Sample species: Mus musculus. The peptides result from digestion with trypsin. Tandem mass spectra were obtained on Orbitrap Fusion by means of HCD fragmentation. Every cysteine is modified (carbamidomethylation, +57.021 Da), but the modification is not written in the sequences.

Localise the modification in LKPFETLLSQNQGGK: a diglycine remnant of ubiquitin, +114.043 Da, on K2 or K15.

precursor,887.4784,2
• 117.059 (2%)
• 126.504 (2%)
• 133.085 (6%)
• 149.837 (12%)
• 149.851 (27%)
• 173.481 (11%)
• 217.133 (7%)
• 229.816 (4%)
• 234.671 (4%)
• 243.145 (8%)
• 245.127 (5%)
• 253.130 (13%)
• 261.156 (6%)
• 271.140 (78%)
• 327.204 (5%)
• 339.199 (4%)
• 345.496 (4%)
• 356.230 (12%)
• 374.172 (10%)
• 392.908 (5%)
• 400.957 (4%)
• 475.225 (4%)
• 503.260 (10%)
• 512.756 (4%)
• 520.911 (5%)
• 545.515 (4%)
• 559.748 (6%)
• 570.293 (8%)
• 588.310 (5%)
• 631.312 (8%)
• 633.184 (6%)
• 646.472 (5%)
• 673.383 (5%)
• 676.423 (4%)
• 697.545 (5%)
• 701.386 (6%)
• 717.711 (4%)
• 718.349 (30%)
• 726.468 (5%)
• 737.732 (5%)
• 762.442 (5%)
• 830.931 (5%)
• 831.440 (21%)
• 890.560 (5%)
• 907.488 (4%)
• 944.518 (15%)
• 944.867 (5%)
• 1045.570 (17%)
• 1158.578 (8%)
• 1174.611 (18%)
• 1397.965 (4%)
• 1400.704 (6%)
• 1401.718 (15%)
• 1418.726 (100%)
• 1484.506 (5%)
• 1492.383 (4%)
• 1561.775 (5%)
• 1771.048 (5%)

Fits K2, not K15: y8 at 831.440, y11 at 1174.611 and y13 at 1418.726. It sits on K2: LK[+114.0429]PFETLLSQNQGGK.

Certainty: confident, 99%
Fragment assignments: 261.16 y3, 503.26 y5, 631.31 y6, 718.35 y7, 831.44 y8, 944.52 y9, 1045.57 y10, 1174.61 y11, 1418.73 y13, 830.93 y14^2, 356.23 b2, 243.15 y3-H2O, 1400.70 y13-H2O, 1401.72 y13-NH3, 339.20 b2-NH3, 217.13 int PF-CO, 245.13 int PF, 374.17 int PFE, 701.39 int PFETLL